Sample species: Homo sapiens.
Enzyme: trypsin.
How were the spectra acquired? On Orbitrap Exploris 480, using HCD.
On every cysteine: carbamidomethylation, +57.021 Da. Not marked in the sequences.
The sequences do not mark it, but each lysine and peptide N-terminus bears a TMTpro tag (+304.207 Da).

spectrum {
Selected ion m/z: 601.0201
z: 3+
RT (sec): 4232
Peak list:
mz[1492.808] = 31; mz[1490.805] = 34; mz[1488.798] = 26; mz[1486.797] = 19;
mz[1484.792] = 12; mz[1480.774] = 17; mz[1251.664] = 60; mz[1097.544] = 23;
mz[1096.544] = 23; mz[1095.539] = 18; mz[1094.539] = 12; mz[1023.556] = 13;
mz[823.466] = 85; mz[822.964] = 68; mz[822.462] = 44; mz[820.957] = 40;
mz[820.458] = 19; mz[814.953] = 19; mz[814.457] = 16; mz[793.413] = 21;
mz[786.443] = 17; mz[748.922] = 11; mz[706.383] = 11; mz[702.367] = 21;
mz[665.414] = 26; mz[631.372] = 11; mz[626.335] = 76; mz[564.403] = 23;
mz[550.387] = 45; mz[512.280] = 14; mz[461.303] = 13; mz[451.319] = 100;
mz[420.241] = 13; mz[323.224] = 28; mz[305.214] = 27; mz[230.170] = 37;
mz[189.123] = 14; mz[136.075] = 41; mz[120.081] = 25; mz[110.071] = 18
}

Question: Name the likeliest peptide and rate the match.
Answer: DRFSVNLDVK
Probability: 99%
Alternatives: none close

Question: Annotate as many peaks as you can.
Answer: 451.319: y1; 626.335: b8++; 1251.664: b8; 550.387: y2; 305.214: intact tag; 665.414: y3; 120.081: F immonium; 793.413: b4-NH3; 512.280: b6++; 420.241: b1; 1023.556: b6; 706.383: b3-NH3

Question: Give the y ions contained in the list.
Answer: y1, y2 and y3.

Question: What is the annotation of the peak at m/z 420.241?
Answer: The ion b1 gives the peak at m/z 420.241; it corresponds to the first residue (D), charge 1+.

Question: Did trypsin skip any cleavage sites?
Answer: 1 missed, following R2.